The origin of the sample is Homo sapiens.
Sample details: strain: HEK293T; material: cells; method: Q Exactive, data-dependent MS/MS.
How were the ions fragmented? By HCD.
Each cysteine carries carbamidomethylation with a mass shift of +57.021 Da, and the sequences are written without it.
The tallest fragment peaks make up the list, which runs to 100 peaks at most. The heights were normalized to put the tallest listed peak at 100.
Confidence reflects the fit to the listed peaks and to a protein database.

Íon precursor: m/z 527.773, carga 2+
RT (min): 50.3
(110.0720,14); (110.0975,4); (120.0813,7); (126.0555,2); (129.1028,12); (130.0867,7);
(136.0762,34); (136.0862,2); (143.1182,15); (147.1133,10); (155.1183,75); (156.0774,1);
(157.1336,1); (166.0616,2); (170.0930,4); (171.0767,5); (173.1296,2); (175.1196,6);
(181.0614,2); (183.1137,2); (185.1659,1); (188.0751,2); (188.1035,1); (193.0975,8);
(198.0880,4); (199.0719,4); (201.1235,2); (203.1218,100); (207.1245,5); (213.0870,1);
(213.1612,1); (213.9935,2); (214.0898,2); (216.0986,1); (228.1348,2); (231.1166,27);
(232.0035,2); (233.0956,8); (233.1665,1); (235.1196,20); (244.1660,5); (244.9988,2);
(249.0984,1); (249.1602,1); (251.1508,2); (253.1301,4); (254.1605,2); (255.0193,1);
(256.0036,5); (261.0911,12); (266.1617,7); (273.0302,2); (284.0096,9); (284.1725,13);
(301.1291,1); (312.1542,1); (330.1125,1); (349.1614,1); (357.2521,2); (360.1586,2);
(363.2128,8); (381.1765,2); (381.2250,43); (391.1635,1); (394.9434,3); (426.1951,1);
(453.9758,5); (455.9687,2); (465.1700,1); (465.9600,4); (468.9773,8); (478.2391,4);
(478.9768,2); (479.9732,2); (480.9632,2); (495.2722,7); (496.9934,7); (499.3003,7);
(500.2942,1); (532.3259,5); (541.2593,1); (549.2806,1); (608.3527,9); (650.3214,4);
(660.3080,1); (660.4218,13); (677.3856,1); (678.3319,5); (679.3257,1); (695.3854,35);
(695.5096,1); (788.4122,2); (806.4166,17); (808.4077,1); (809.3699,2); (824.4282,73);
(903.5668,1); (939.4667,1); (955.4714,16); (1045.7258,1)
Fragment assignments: y1 +K 147.1133, y2 +H 284.1725, y3 +P 381.2250, y4 +N 495.2722, y5 +I 608.3527, y6 +S 695.3854, y7 +E 824.4282, y8 +M 955.4714, y8^2 478.2391, b2 +VM 231.1166, b3 +E 360.1586, y1-H2O 129.1028, y1-NH3 130.0867, y2-H2O 266.1617, y3-H2O 363.2128, y7-H2O 806.4166, a2 203.1218, internal SI-CO 173.1296, internal SI-H2O 183.1137, internal SI 201.1235, internal PH-CO 207.1245, internal IN 228.1348, internal ME-CO 233.0956, internal PH 235.1196, internal ME 261.0911, internal NPH 349.1614, immonium H 110.0720
Peptide: VMESINPHK (confident)
Share of listed intensity explained: 59%
Bonds covered: 8 of 8
From protein: Elongator complex protein 1 (ELP1, O95163)
Species: Homo sapiens